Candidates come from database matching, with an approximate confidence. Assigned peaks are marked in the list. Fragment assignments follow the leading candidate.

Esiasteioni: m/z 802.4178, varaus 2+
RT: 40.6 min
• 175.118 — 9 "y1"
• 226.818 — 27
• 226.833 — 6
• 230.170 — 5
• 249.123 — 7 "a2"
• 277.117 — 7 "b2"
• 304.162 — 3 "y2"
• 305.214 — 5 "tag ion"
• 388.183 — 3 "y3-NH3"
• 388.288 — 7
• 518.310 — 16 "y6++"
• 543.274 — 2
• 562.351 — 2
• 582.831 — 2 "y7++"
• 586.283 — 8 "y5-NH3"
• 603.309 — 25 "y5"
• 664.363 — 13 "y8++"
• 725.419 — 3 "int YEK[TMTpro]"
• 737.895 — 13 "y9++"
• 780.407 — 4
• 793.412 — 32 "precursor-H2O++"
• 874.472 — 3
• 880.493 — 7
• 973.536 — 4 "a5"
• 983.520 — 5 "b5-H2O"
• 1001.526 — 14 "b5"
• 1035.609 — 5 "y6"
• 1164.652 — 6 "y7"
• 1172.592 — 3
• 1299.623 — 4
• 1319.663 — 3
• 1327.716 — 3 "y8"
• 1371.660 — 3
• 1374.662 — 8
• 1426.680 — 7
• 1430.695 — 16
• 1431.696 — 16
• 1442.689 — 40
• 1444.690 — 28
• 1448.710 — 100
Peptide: EFYEK[TMTpro]PTTER
How sure: 99%
Modifications: a TMTpro tag on K5 | Calculated mass: 1602.8214 Da | Intensity explained: 38% | Bonds covered: 7 of 9 | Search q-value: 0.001 | Observed mass: 1602.821 Da | Order not fixed by the main ion series: P6-T8

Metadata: Peptides were generated by digestion with trypsin. For these measurements the instrument was Orbitrap Fusion Lumos.